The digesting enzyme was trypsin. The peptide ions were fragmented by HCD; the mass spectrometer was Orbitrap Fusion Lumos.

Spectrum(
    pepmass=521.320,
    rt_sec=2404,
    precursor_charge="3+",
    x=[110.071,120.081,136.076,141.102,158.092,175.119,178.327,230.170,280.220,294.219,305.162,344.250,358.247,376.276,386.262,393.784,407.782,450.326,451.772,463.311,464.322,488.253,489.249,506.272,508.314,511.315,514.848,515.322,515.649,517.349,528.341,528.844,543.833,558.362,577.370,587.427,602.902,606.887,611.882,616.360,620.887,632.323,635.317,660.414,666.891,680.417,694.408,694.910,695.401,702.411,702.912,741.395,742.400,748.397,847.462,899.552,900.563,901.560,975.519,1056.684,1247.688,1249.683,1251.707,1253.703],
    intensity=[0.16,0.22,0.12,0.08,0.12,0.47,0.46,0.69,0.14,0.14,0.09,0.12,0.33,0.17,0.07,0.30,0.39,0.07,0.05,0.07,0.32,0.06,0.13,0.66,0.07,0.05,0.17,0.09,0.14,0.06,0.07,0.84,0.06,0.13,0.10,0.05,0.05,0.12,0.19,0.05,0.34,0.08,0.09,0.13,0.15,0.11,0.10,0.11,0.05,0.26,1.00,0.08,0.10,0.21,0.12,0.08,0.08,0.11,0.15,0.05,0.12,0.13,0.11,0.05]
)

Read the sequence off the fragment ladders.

With a charge of 3+, the precursor at m/z 521.320 amounts to 1560.938 Da as a neutral molecule.

In the y series, reading runs from the C-terminus and begins at water plus a proton (19.018):
y1 175.119: +156.101 = R
y 506.272: +331.153 = unidentified residues
y 635.317: +129.045 = E
y 748.397: +113.080 = L/I
y 847.462: +99.065 = V
y 975.519: +128.057 = Q
The gap from the last y ion to the whole peptide (MH+) is 586.43, which corresponds to K(+229.16) with the terminal +229.16

b-ion series, N-terminus onward, starting at 1.007 (a proton):
b1 587.427: +586.420 = K(+229.16) with the terminal +229.16
b 1056.684: +469.257 = unidentified residues

The steps fix (tmt)-K(tmt)QVLE{331.153}R, where a mass stands for residues that they leave open. L is written for L/I.

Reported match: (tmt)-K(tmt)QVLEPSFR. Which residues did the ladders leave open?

331.153 = PSF (calculated 331.153)
Total: 1560.939 Da calculated, 1560.938 Da from the precursor.

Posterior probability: 99%
Annotated peaks: {"528.844": "b5²⁺", "230.170": "cleaved tag", "506.272": "y4", "175.119": "y1", "407.782": "b3²⁺", "620.887": "b7²⁺", "358.247": "b2²⁺", "464.322": "b4²⁺", "120.081": "immonium F", "748.397": "y6", "611.882": "b7-H2O²⁺", "975.519": "y8", "294.219": "b1²⁺", "515.649": "precursor-NH3³⁺", "489.249": "y4-NH3", "158.092": "y1-NH3", "847.462": "y7", "577.370": "b6²⁺", "305.162": "y2-NH3", "515.322": "precursor-H2O³⁺", "635.317": "y5", "1056.684": "b5", "587.427": "b1"}